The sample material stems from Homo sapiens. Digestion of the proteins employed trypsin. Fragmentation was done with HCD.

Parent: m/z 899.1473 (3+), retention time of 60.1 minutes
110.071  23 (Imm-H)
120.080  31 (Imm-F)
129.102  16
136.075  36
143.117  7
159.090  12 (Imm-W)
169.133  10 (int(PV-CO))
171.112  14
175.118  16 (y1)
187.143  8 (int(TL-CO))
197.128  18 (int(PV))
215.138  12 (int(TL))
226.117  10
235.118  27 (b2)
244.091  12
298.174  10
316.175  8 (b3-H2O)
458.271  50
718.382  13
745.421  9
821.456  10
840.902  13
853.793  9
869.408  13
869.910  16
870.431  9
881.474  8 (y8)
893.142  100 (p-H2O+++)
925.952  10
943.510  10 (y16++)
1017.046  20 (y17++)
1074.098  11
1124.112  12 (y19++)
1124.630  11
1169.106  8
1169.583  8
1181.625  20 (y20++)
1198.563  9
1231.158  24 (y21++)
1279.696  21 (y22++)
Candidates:
* HPVDTLFFLTTVWTRPGPEVLNR (0.90)
Modifications: none
Chemical formula: C126H191N33O33
Calculated mass: 2694.4282 Da
Precursor error: -3.0 ppm
Bond coverage: 8 of 22
From protein: Chondroitin sulfate glucuronyltransferase (CHPF2, Q9P2E5)
Position in protein: 584-606